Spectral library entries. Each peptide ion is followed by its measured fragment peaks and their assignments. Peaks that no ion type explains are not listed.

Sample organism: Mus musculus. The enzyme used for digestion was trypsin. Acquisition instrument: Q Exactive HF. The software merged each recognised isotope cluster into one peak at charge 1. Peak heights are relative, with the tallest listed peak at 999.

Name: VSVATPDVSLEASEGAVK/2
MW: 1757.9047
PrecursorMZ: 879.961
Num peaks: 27
147.11 10 y1
173.09 23 internal AT
187.11 66 b2
201.12 10 internal SL
213.09 30 internal PD
254.15 34 internal VAT-H2O
258.14 42 internal SVA
268.17 107 b3-H2O
272.16 13 internal VAT
286.18 53 b3
312.16 13 internal PDV
357.21 35 b4
359.19 43 internal SVAT
374.24 11 y4
440.25 84 b5-H2O
458.26 16 b5
590.31 25 y6
661.35 33 y7
790.39 47 y8
903.48 22 y9
990.51 140 y10
1089.58 38 y11
1204.60 23 y12
1301.66 999 y13
1402.71 191 y14
1455.73 41 y15-H2O
1473.74 102 y15
Est. probability: 99%

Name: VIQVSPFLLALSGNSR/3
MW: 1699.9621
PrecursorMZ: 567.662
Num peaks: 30
157.13 109 internal LA-CO
173.13 21 internal LS-CO
175.12 155 y1
183.11 25 internal LS-H2O
185.13 103 internal LA
185.16 247 a2
199.18 17 internal LL-CO
201.12 25 internal LS
213.16 57 b2
227.17 24 internal LL
242.15 19 internal IQ
245.13 66 internal PF
317.17 43 y6 2+
332.16 18 internal SPF
341.22 178 b3
358.21 26 internal PFL
376.19 20 y3
433.21 468 y4
440.29 28 b4
471.30 28 internal PFLL
520.25 999 y5
527.32 51 b5
615.31 163 y6-H2O
633.33 888 y6
672.37 32 y13-NH3 2+
704.37 671 y7
771.44 205 b7
817.45 194 y8
884.53 224 b8
930.53 53 y9
Est. probability: 99%